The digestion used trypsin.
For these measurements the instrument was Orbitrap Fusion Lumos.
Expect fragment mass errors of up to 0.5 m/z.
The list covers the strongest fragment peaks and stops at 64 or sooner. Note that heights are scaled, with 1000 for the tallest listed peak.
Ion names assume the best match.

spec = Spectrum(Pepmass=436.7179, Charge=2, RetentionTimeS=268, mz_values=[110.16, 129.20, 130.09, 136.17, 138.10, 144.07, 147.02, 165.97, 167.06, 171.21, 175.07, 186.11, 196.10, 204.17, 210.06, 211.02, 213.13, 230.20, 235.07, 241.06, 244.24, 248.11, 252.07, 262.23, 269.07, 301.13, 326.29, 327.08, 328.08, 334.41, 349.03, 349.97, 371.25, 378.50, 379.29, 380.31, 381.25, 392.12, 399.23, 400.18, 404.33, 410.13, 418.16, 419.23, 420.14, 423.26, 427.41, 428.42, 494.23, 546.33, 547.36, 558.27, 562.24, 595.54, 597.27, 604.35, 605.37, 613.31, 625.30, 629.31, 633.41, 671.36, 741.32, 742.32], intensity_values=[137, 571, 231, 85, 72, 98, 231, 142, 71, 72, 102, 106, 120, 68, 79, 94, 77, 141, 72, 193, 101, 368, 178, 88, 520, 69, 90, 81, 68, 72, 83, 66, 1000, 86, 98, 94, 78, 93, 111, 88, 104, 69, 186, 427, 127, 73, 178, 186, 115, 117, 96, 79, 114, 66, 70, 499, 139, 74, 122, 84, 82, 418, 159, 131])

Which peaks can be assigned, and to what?
147.02 y1, 248.11 y2, 418.16 y4, 604.35 y6, 741.32 y7, 371.25 y7++, 269.07 b2, 625.30 b6, 129.20 y1-H2O, 494.23 b5-H2O, 241.06 a2, 597.27 a6, 110.16 H immonium, 605.37 y6 13C

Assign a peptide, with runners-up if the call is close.
  MHGEGLTK, secure

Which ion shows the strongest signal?
That peak, m/z 371.25, is y7++: the last 7 residues (HGEGLTK), charge 2+.

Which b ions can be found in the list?
b2 and b6.

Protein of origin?
Alpha-N-acetylneuraminate alpha-2,8-sialyltransferase ST8SIA3 (ST8SIA3, O43173), residues 366 to 373.